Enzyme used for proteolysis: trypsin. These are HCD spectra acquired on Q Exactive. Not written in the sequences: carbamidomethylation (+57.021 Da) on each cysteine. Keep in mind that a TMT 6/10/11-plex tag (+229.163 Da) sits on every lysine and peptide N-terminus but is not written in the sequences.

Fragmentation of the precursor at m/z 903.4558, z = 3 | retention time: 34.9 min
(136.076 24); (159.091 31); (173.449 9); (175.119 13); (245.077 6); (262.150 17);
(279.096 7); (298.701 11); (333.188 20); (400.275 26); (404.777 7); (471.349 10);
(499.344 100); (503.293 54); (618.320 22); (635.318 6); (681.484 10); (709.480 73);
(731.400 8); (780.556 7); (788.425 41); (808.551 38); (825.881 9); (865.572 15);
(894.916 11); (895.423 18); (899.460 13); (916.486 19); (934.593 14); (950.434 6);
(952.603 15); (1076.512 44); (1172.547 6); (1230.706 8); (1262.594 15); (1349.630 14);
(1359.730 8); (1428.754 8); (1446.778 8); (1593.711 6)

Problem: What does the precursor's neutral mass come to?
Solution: Neutral mass: 2707.346 Da; formula: (m/z − 1.00728) × 3.

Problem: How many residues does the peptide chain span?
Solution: Length: 23 residues.

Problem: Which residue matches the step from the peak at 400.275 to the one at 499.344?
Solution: The peaks are 99.069 apart, matching valine (V) with residue mass 99.068.

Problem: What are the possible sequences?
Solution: GLVPLVGSYDESWCQGLDGLASR
Conf.: very strong, 99%
Runners-up: -

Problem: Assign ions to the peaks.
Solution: Y immonium = 136.08, W immonium = 159.09, y1 = 175.12, int DE = 245.08, y2 = 262.15, int YD = 279.10, y3 = 333.19, b2 = 400.28, a3 = 471.35, b3 = 499.34, y5 = 503.29, y6 = 618.32, a5 = 681.48, b5 = 709.48, y7 = 731.40, a6 = 780.56, y8 = 788.43, b6 = 808.55, b7 = 865.57, y9-NH3 = 899.46, y9 = 916.49, b8-H2O = 934.59, b8 = 952.60, y10 = 1076.51, b10 = 1230.71, y11 = 1262.59, y12 = 1349.63, b11 = 1359.73, b12-H2O = 1428.75, b12 = 1446.78, y14 = 1593.71

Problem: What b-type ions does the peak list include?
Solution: b2, b3, b5, b6, b7, b8, b10, b11 and b12.

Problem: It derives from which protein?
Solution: Fructose-bisphosphate aldolase 1, chloroplastic (FBA1, Q9SJU4), residues 151 to 173 (shared; other genes: 1).